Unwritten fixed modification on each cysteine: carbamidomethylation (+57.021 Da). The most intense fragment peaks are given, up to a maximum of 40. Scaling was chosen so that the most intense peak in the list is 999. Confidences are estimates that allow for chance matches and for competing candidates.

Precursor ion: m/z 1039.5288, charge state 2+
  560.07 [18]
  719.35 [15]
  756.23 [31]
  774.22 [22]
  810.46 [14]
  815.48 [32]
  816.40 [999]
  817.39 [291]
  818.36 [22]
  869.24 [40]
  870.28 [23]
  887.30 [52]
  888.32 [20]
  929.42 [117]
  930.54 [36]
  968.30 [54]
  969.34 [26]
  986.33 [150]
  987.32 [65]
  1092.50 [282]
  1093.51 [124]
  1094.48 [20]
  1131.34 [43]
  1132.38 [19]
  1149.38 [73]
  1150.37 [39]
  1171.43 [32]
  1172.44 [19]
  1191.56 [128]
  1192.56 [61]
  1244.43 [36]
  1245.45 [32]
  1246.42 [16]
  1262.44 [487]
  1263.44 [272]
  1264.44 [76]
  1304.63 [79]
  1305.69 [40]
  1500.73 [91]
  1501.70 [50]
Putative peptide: ECCQPVLVYIPPQAELR(+6.02) [high, 90%]
Modified residues: a heavy SILAC label on R17; Elemental formula: C85[13C]6H146N24O27S2; Mass error: -0.1 ppm; Source protein: Acetyl-CoA carboxylase 1 (ACACA, Q13085); Location: 2073-2089; Order not shown by the fragments: E1-Q4, P5-V6, P12-R17
Ions assigned:
  560.07 [18] = b4-H2O
  719.35 [15] = y6
  756.23 [31] = b6-H2O
  774.22 [22] = b6
  810.46 [14] = ?
  815.48 [32] = ?
  816.40 [999] = y7
  817.39 [291] = y7 isotope
  818.36 [22] = ?
  869.24 [40] = b7-H2O
  870.28 [23] = ?
  887.30 [52] = b7
  888.32 [20] = b7 isotope
  929.42 [117] = y8
  930.54 [36] = y8 isotope
  968.30 [54] = b8-H2O
  969.34 [26] = ?
  986.33 [150] = b8
  987.32 [65] = b8 isotope
  1092.50 [282] = y9
  1093.51 [124] = y9 isotope
  1094.48 [20] = ?
  1131.34 [43] = b9-H2O
  1132.38 [19] = ?
  1149.38 [73] = b9
  1150.37 [39] = b9 isotope
  1171.43 [32] = ?
  1172.44 [19] = ?
  1191.56 [128] = y10
  1192.56 [61] = y10 isotope
  1244.43 [36] = b10-H2O
  1245.45 [32] = ?
  1246.42 [16] = ?
  1262.44 [487] = b10
  1263.44 [272] = b10 isotope
  1264.44 [76] = ?
  1304.63 [79] = y11
  1305.69 [40] = y11 isotope
  1500.73 [91] = y13
  1501.70 [50] = y13 isotope

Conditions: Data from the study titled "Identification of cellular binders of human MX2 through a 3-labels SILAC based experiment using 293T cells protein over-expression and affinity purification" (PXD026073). Species: Homo sapiens. Sample details: strain: 293T; material: cell lysate; extract: streptavidin affinity purification. For digestion, trypsin was used. The peptides were measured on LTQ Orbitrap Velos. MS2 resolution: low (0.5 m/z tolerance).